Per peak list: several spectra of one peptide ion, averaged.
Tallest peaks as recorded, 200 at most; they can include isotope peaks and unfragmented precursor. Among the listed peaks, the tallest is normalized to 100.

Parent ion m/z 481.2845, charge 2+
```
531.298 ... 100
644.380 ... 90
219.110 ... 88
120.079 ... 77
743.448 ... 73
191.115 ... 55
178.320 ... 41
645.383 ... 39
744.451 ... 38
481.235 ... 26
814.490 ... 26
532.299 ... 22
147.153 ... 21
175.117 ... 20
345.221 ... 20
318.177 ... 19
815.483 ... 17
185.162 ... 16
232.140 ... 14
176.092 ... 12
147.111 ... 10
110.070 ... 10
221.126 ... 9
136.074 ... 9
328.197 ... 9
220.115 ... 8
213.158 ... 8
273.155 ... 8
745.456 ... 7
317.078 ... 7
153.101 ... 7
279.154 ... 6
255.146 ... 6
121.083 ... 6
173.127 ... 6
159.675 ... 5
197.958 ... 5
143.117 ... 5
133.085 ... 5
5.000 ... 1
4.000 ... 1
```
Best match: FAVLWLGR
ID confidence: 99%
Formula: C48H72N12O9
Monoisotopic mass: 960.5545 Da
Bonds covered: 7 of 7
Source protein: Glycerol-3-phosphate acyltransferase (plsB, P0A7A7)
Residues: 154-161
Order not fixed by the main ion series: none
Ion assignments: 175.117 y1 | 232.140 y2 | 345.221 y3 | 531.298 y4 | 644.380 y5 | 743.448 y6 | 814.490 y7 | 219.110 b2 | 318.177 b3 | 328.197 y3-NH3 | 191.115 a2 | 185.162 internal VL-CO | 213.158 internal VL | 120.079 immonium F | 121.083 immonium F 13C | 220.115 b2 13C | 532.299 y4 13C | 645.383 y5 13C | 744.451 y6 13C | 745.456 y6 13C2 | 815.483 y7 13C

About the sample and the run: Origin (species): Escherichia coli. Tandem mass spectra were obtained by HCD.